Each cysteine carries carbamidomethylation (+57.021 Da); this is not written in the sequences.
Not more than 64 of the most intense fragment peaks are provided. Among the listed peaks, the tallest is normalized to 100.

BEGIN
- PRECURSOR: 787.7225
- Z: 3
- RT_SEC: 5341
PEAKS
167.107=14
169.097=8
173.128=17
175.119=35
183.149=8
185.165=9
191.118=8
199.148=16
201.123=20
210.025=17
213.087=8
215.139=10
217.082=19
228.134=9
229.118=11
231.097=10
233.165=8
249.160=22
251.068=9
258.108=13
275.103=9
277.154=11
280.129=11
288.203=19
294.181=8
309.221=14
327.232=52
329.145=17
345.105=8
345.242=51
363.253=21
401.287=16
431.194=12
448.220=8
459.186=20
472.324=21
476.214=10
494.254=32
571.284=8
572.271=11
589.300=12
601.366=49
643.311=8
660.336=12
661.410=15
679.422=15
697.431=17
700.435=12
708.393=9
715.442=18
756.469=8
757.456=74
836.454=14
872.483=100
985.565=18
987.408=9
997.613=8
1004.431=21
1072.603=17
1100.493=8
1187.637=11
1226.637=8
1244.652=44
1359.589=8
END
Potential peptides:
- QEAFLADDNLGDSLDGVEALIR - 0.99
Modifications: none
Molecular formula: C101H161N27O38
Calculated monoisotopic mass: 2360.1496 Da
Error: -1.7 ppm
Intensity explained: 56%
Cleavages seen: 18 of 21
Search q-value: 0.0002
Source protein: Spectrin alpha chain (PLOB_00023024, A0ABN8NM60)
Protein's organism: Porites lobata
Precursor neutral mass: 2360.146 Da
Matched peaks:
m/z 175.119: y(1)
m/z 288.203: y(2)
m/z 401.287: y(3)
m/z 472.324: y(4)
m/z 601.366: y(5)
m/z 700.435: y(6)
m/z 757.456: y(7)
m/z 872.483: y(8)
m/z 985.565: y(9)
m/z 1072.603: y(10)
m/z 1187.637: y(11)
m/z 1244.652: y(12)
m/z 258.108: b(2)
m/z 329.145: b(3)
m/z 476.214: b(4)
m/z 589.300: b(5)
m/z 660.336: b(6)
m/z 1004.431: b(9)
m/z 1226.637: y(12)-18
m/z 459.186: b(4)-17
m/z 571.284: b(5)-18
m/z 572.271: b(5)-17
m/z 643.311: b(6)-17
m/z 987.408: b(9)-17
m/z 1100.493: b(10)-17
m/z 448.220: a(4)
m/z 173.128: int SL-28
m/z 201.123: int SL
m/z 228.134: int NL
m/z 229.118: int LD
m/z 345.105: int DDN

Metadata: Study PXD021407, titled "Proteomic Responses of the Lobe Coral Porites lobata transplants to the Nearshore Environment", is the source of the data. This sample is of Porites lobata origin. Sample conditions: material: coral fragment; extract: host S9 post-mitochondrial protein fraction, tryptic digest. Digestion: trypsin. The instrument in this experiment was Q Exactive; ions were fragmented by HCD.